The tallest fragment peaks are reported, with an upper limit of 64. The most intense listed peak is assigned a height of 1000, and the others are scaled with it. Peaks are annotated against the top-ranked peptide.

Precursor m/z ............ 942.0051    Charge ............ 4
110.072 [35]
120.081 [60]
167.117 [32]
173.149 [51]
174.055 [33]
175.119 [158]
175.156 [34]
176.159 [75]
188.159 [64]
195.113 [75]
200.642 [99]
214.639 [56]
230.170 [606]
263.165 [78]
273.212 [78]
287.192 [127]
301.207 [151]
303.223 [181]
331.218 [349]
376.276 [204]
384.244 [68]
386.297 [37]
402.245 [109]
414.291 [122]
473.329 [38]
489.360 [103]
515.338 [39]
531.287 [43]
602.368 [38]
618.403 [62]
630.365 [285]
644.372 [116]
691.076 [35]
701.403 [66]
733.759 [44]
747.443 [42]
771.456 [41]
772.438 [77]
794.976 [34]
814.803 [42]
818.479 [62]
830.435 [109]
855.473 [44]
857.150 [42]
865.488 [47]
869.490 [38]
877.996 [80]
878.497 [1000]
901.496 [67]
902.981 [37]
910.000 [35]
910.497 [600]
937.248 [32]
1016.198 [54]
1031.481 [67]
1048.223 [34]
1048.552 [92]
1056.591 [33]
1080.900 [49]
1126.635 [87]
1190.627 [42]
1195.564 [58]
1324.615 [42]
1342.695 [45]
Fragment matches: 120.081 (Imm-F), 175.119 (y1), 230.170 (intact tag), 303.223 (a1), 331.218 (b1), 402.245 (y3), 531.287 (y4), 644.372 (y5), 691.076 (b14(3+)), 733.759 (b16(3+)), 771.456 (b17(3+)), 830.435 (y7), 1016.198 (y23(3+)), 1031.481 (y8-17), 1048.552 (y24(3+)), 1080.900 (y25(3+)), 1195.564 (y9), 1324.615 (y10)
Candidate sequences: {"[TMT6plex]-TPPPPPPK[TMT6plex]K[TMT6plex]EEAGGAGLEEFW[Dioxidation]GELEVQR": 0.90}
Error: -3.1 ppm; Explained intensity: 33%; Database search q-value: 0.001; Protein: Ryanodine receptor 1 (Ryr1, E9PZQ0); Location: 4519-4546

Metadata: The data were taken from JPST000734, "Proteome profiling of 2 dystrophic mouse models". The sample comes from Mus musculus. Conditions of this sample: strain: C57BL/6 background; material: tibialis anterior muscle; health: mixed: healthy and Duchenne muscular dystrophy models; multiplexed genotypes: wild type, mdx, mdx52 (3 mice each); fraction: IEF fraction 55. The digest was prepared with trypsin. Instrument: Q Exactive; fragmentation: HCD.